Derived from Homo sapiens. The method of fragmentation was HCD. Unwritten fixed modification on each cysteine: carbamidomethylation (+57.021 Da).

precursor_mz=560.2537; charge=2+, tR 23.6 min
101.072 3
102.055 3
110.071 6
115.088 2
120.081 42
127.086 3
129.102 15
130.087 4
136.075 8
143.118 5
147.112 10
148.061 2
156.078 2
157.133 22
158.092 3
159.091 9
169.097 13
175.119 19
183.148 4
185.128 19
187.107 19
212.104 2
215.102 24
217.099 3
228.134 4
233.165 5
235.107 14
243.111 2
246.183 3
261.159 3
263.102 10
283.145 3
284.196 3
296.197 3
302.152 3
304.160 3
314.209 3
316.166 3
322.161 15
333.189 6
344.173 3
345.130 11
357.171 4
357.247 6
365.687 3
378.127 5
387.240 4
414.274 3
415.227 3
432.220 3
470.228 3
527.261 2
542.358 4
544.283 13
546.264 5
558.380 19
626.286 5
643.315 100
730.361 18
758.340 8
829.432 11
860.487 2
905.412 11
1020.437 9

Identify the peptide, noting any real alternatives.
VDFDPNQER
Estimated confidence: fairly confident

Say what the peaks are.
* 102.055 = Imm-E
* 120.081 = Imm-F
* 158.092 = y1-NH3
* 175.119 = y1
* 187.107 = a2
* 212.104 = PN internal
* 215.102 = b2
* 235.107 = DF-CO internal
* 243.111 = NQ internal
* 263.102 = DF internal
* 304.160 = y2
* 322.161 = y5++
* 378.127 = DFD internal
* 432.220 = y3
* 546.264 = y4
* 626.286 = y5-NH3
* 643.315 = y5
* 758.340 = y6
* 905.412 = y7
* 1020.437 = y8

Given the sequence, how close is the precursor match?
Computed m/z 560.2569, giving -5.7 ppm error.

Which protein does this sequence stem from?
DnaJ homolog subfamily A member 1 (DNAJA1, P31689), residues 364 to 372.